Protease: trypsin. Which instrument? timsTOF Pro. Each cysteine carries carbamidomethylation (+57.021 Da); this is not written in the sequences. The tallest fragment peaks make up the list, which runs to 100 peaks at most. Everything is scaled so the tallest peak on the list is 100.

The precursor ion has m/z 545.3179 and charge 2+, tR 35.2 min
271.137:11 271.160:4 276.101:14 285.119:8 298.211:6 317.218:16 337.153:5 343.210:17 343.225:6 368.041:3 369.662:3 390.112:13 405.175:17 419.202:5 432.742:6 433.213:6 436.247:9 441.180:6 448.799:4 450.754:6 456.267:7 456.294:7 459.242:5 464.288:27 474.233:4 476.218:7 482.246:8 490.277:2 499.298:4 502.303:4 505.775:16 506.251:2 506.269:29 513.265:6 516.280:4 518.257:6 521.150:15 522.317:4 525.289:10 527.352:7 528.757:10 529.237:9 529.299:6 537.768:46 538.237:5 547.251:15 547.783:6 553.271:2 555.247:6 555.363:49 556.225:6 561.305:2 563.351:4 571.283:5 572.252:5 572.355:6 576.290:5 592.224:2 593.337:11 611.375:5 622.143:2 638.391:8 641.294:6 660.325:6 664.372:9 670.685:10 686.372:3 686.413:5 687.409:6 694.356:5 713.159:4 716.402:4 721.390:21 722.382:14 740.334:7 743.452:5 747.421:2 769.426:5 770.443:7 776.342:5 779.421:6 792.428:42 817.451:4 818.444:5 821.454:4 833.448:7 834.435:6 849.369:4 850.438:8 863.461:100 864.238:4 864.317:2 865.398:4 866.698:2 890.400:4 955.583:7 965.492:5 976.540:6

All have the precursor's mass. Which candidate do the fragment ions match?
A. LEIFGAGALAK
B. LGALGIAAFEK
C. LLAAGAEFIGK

C, sequence LLAAGAEFIGK. Number of matched b and y ions: 1 for A, 1 for B and 9 for C.

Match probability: 99%
Annotation: 317.218 y3, 464.288 y4, 593.337 y5, 664.372 y6, 721.390 y7, 792.428 y8, 863.461 y9, 976.540 y10, 298.211 b3, 405.175 int(GAEF)